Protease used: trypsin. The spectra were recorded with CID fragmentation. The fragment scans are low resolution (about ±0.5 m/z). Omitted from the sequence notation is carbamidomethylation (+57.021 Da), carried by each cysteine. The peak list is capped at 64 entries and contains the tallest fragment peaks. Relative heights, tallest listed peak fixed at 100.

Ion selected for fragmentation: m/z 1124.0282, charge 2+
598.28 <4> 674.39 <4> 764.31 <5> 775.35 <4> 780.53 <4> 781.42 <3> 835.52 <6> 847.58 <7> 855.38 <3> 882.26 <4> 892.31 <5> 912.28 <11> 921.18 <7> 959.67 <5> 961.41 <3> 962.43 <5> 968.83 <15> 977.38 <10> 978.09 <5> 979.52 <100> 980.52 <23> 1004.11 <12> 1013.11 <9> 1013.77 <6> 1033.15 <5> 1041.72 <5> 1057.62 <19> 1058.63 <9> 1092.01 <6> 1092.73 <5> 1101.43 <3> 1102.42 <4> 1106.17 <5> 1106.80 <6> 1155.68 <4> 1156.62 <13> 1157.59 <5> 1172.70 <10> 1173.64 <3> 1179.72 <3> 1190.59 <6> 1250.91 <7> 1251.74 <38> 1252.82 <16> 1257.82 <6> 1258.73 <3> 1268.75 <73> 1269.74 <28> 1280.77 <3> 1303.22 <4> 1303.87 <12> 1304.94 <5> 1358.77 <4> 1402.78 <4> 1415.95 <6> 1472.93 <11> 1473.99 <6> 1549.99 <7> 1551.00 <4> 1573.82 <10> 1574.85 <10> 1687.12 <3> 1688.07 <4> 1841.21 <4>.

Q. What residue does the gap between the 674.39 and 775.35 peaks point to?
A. gap=100.96; residue=threonine (T); residue mass=101.05

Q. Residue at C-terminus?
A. Phenylalanine, symbol F.

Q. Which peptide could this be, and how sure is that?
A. GDADAMITGGTEAPITHMAIAGF
Certainty: very strong, 99%

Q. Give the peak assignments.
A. b7 674.39, b8 775.35, y8 847.58, b19-18^2 912.28, b20-18^2 968.83, b21-18^2 1004.11, b21^2 1013.11, y10 1057.62, y10 isotope 1058.63, b13-18 1172.70, b13-18 isotope 1173.64, b13 1190.59, y12 1257.82, y12 isotope 1258.73, y13 1358.77, y14 1415.95, y15 1472.93, y15 isotope 1473.99, y16 1573.82, y16 isotope 1574.85, y17 1687.12

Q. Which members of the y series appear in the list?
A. y8, y10, y12, y13, y14, y15, y16 and y17.

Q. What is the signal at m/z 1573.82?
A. m/z 1573.82 is assigned as y16, that is, the last 16 residues (TGGTEAPITHMAIAGF), charge 1+.

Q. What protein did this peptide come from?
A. 3-oxoacyl-[acyl-carrier-protein] synthase 2 (fabF, Q5TKS0), residues 175 to 197; the same sequence is also encoded elsewhere (other genes: 4).